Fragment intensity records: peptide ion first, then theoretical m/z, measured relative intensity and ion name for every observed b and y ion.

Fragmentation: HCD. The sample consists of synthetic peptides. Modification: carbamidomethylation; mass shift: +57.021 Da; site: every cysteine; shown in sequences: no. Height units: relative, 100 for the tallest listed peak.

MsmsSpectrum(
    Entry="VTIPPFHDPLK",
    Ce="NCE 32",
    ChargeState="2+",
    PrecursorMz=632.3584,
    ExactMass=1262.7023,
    msms=[(147.113, 16, "y1"), (201.123, 27, "b2"), (260.197, 5, "y2"), (357.250, 40, "y3"), (427.232, 16, "y7^2"), (472.277, 5, "y4"), (475.758, 84, "y8^2"), (609.336, 6, "y5"), (756.404, 6, "y6"), (853.457, 39, "y7"), (907.467, 2, "b8"), (950.509, 100, "y8"), (1063.594, 8, "y9"), (1164.641, 1, "y10")]
)

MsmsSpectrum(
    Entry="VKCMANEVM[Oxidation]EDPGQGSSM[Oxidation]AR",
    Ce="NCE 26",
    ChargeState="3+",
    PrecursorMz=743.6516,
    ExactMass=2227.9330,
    msms=[(175.119, 2, "y1"), (228.171, 5, "b2"), (246.156, 2, "y2"), (376.671, 4, "y7^2"), (388.201, 2, "b3"), (393.191, 1, "y3"), (417.186, 2, "b7^2"), (453.709, 100, "y9^2"), (466.720, 4, "b8^2"), (480.223, 5, "y4"), (511.222, 10, "y10^2"), (519.242, 3, "b4"), (540.238, 7, "b9^2"), (567.255, 7, "y5"), (575.743, 2, "y11^2"), (590.279, 6, "b5"), (604.759, 4, "b10^2"), (624.277, 48, "y6"), (649.261, 8, "y12^2"), (662.273, 30, "b11^2"), (698.795, 5, "y13^2"), (704.322, 5, "b6"), (710.799, 2, "b12^2"), (739.310, 3, "b13^2"), (752.336, 11, "y7"), (763.317, 2, "y14^2"), (803.339, 9, "b14^2"), (809.357, 14, "y8"), (820.338, 2, "y15^2"), (831.850, 1, "b15^2"), (833.364, 12, "b7"), (855.857, 2, "y16^2"), (906.410, 68, "y9"), (932.433, 17, "b8"), (992.399, 1, "b18^2"), (1001.392, 1, "y18^2"), (1021.437, 9, "y10"), (1079.468, 5, "b9"), (1150.479, 8, "y11"), (1208.511, 5, "b10"), (1297.515, 4, "y12"), (1323.538, 30, "b11")]
)

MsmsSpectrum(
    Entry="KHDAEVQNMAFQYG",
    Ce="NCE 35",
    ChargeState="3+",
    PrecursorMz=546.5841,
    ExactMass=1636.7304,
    msms=[(239.103, 100, "y2"), (266.161, 7, "b2"), (291.138, 2, "b5^2"), (340.672, 3, "b6^2"), (381.188, 4, "b3"), (404.701, 10, "b7^2"), (452.225, 4, "b4"), (461.723, 71, "b8^2"), (527.243, 44, "b9^2"), (562.761, 49, "b10^2"), (581.268, 11, "b5"), (636.296, 11, "b11^2"), (680.336, 11, "b6"), (700.325, 4, "b12^2"), (808.395, 9, "b7"), (1053.478, 5, "b9"), (1124.515, 14, "b10"), (1271.584, 3, "b11")]
)

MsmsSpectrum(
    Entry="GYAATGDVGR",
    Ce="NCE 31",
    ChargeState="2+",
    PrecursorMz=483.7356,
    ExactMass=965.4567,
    msms=[(175.119, 10, "y1"), (221.092, 88, "b2"), (232.140, 8, "y2"), (292.129, 63, "b3"), (302.656, 3, "y6^2"), (331.209, 62, "y3"), (363.166, 3, "b4"), (446.236, 10, "y4"), (503.257, 53, "y5"), (604.305, 100, "y6"), (675.342, 95, "y7"), (746.379, 90, "y8")]
)

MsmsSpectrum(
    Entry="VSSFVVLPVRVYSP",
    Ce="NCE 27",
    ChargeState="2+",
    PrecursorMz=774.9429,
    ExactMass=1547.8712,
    msms=[(116.071, 13, "y1"), (187.108, 4, "b2"), (203.103, 18, "y2"), (274.140, 2, "b3"), (366.166, 1, "y3"), (409.232, 1, "y7^2"), (421.208, 21, "b4"), (465.774, 1, "y8^2"), (520.277, 28, "b5"), (542.829, 1, "b10^2"), (592.364, 2, "b11^2"), (619.345, 13, "b6"), (621.336, 3, "y5"), (717.411, 2, "b13^2"), (720.404, 2, "y6"), (732.429, 7, "b7"), (817.457, 100, "y7"), (930.541, 48, "y8"), (1029.609, 56, "y9"), (1084.651, 2, "b10"), (1128.678, 15, "y10"), (1183.720, 4, "b11"), (1275.746, 3, "y11"), (1346.783, 11, "b12"), (1362.778, 2, "y12"), (1433.815, 8, "b13")]
)

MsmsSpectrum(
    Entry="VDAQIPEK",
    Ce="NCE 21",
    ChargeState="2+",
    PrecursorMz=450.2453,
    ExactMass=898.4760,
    msms=[(147.113, 4, "y1"), (215.103, 63, "b2"), (276.155, 2, "y2"), (286.140, 8, "b3"), (307.679, 1, "y5^2"), (343.198, 5, "y6^2"), (373.208, 52, "y3"), (400.711, 1, "y7^2"), (414.198, 10, "b4"), (486.292, 20, "y4"), (527.282, 11, "b5"), (614.351, 15, "y5"), (624.335, 1, "b6"), (685.388, 100, "y6"), (753.378, 1, "b7"), (800.415, 84, "y7")]
)

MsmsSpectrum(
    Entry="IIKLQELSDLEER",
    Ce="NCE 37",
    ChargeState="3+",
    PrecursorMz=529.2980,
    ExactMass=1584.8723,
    msms=[(175.119, 31, "y1"), (227.175, 12, "b2"), (273.648, 1, "y4^2"), (298.710, 1, "b5^2"), (304.162, 48, "y2"), (355.270, 8, "b3"), (363.231, 2, "b6^2"), (433.204, 33, "y3"), (468.354, 7, "b4"), (546.288, 73, "y4"), (577.345, 3, "b10^2"), (596.413, 5, "b5"), (661.315, 45, "y5"), (680.359, 14, "y11^2"), (725.456, 18, "b6"), (736.901, 3, "y12^2"), (748.347, 100, "y6"), (838.540, 1, "b7"), (861.431, 20, "y7"), (990.474, 16, "y8"), (1040.599, 2, "b9"), (1118.532, 14, "y9"), (1231.616, 17, "y10")]
)

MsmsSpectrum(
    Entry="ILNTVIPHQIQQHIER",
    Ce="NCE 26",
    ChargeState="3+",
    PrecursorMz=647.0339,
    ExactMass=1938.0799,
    msms=[(175.119, 3, "y1"), (227.175, 22, "b2"), (341.218, 7, "b3"), (442.266, 3, "b4"), (541.334, 4, "b5"), (554.305, 1, "y4"), (594.815, 9, "y9^2"), (643.342, 62, "y10^2"), (682.363, 1, "y5"), (699.884, 34, "y11^2"), (749.418, 18, "y12^2"), (799.942, 24, "y13^2"), (810.422, 3, "y6"), (856.963, 100, "y14^2"), (913.505, 18, "y15^2"), (923.506, 3, "y7"), (1051.564, 3, "y8"), (1285.676, 12, "y10")]
)

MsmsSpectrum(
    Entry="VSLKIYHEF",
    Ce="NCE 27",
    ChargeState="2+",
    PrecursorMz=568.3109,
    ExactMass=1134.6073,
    msms=[(166.086, 52, "y1"), (187.108, 9, "b2"), (295.129, 2, "y2"), (418.719, 4, "y6^2"), (421.250, 17, "b7^2"), (432.188, 5, "y3"), (475.261, 6, "y7^2"), (485.771, 100, "b8^2"), (518.777, 17, "y8^2"), (541.371, 2, "b5"), (595.251, 7, "y4"), (704.434, 3, "b6"), (708.335, 9, "y5"), (836.430, 10, "y6"), (841.493, 16, "b7"), (949.514, 9, "y7"), (1036.546, 8, "y8")]
)

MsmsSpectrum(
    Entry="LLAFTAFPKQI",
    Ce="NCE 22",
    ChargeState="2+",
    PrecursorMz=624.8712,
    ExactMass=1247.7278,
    msms=[(132.102, 12, "y1"), (227.175, 100, "b2"), (260.160, 15, "y2"), (298.213, 60, "b3"), (388.255, 7, "y3"), (402.734, 2, "y7^2"), (445.281, 17, "b4"), (476.269, 4, "y8^2"), (485.308, 82, "y4"), (495.295, 1, "b9^2"), (511.787, 10, "y9^2"), (546.329, 13, "b5"), (559.324, 27, "b10^2"), (568.329, 5, "y10^2"), (617.366, 19, "b6"), (632.377, 35, "y5"), (703.414, 26, "y6"), (764.434, 17, "b7"), (804.461, 33, "y7"), (861.487, 1, "b8"), (951.530, 23, "y8"), (989.582, 6, "b9"), (1022.567, 50, "y9"), (1117.641, 10, "b10"), (1135.651, 4, "y10")]
)

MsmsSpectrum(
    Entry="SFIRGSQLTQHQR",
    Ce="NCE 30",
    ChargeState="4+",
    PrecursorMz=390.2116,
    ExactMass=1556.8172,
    msms=[(175.119, 34, "y1"), (220.622, 28, "y3^2"), (235.108, 14, "b2"), (284.651, 3, "y4^2"), (303.178, 49, "y2"), (335.175, 21, "y5^2"), (391.717, 8, "y6^2"), (404.218, 10, "y10^3"), (440.236, 100, "y3"), (441.913, 74, "y11^3"), (490.936, 17, "y12^3"), (527.773, 4, "y9^2"), (561.314, 6, "b5"), (568.295, 81, "y4"), (605.824, 3, "y10^2"), (648.346, 1, "b6"), (662.366, 3, "y11^2"), (669.343, 81, "y5"), (776.405, 4, "b7"), (782.427, 13, "y6")]
)

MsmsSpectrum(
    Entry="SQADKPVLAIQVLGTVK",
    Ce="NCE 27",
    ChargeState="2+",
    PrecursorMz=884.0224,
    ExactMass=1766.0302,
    msms=[(147.113, 6, "y1"), (216.098, 49, "b2"), (246.181, 7, "y2"), (287.135, 25, "b3"), (347.229, 5, "y3"), (402.162, 40, "b4"), (404.250, 15, "y4"), (455.753, 1, "b9^2"), (512.295, 2, "b10^2"), (517.334, 11, "y5"), (530.257, 16, "b5"), (576.325, 13, "b11^2"), (616.403, 6, "y6"), (619.398, 2, "y12^2"), (625.859, 10, "b12^2"), (627.310, 3, "b6"), (682.401, 3, "b13^2"), (683.445, 23, "y13^2"), (726.378, 8, "b7"), (740.958, 6, "y14^2"), (744.461, 9, "y7"), (761.435, 1, "b15^2"), (776.477, 11, "y15^2"), (810.970, 1, "b16^2"), (839.462, 10, "b8"), (857.545, 11, "y8"), (910.499, 9, "b9"), (928.583, 17, "y9"), (1023.583, 7, "b10"), (1041.667, 12, "y10"), (1140.735, 5, "y11"), (1151.642, 3, "b11"), (1237.788, 100, "y12"), (1250.710, 6, "b12"), (1363.794, 4, "b13"), (1365.883, 4, "y13"), (1480.910, 3, "y14"), (1521.864, 2, "b15"), (1551.947, 3, "y15"), (1620.932, 1, "b16")]
)

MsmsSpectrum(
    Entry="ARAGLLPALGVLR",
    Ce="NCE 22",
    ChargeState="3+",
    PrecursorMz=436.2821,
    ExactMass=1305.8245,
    msms=[(175.119, 1, "y1"), (194.139, 1, "y3^2"), (228.146, 1, "b2"), (235.148, 1, "b5^2"), (279.192, 6, "y5^2"), (288.203, 3, "y2"), (291.690, 4, "b6^2"), (340.216, 23, "b7^2"), (356.204, 1, "b4"), (363.237, 100, "y7^2"), (375.735, 12, "b8^2"), (387.271, 5, "y3"), (419.779, 2, "y8^2"), (432.277, 5, "b9^2"), (444.293, 60, "y4"), (460.787, 2, "b10^2"), (469.288, 25, "b5"), (510.322, 1, "b11^2"), (540.350, 1, "y11^2"), (557.377, 29, "y5"), (582.372, 73, "b6"), (628.414, 16, "y6"), (679.425, 1, "b7"), (725.467, 27, "y7"), (750.462, 28, "b8"), (863.546, 1, "b9"), (920.568, 1, "b10"), (1019.636, 1, "b11")]
)